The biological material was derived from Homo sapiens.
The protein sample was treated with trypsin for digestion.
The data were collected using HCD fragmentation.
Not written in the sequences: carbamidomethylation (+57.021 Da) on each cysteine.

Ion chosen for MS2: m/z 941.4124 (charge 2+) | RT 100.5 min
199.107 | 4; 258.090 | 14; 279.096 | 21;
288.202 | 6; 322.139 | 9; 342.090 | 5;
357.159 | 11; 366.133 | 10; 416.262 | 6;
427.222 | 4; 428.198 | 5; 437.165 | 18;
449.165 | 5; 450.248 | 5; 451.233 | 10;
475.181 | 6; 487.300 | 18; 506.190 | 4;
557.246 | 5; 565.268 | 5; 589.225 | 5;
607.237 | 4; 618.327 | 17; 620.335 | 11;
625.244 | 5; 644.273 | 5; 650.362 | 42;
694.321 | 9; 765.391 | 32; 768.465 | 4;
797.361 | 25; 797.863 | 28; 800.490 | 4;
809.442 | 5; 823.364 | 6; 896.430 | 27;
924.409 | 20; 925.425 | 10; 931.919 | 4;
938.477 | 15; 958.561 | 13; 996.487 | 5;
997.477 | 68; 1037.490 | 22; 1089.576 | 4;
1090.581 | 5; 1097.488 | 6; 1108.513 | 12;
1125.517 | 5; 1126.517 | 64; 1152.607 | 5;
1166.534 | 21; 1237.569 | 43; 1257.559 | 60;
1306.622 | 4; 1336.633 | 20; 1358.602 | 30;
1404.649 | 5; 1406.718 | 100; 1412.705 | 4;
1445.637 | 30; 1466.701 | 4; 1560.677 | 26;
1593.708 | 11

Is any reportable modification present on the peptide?
Modified: yes (deamidation on N11).

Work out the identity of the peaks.
288.202 (y2), 416.262 (y3), 487.300 (y4), 650.362 (y5), 765.391 (y6), 896.430 (y7), 997.477 (y8), 1126.517 (y9), 1257.559 (y10), 1358.602 (y11), 1445.637 (y12), 1560.677 (y13), 322.139 (b3), 437.165 (b4), 625.244 (b6), 1108.513 (y9-18), 506.190 (b5-18), 607.237 (b6-18), 279.096 (internal-YD)

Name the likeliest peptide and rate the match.
SAYDSTMETMN(deam)YAQIR [0.99]

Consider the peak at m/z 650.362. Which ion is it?
It is y5 at m/z 650.362: the last 5 residues (YAQIR), charge 1+.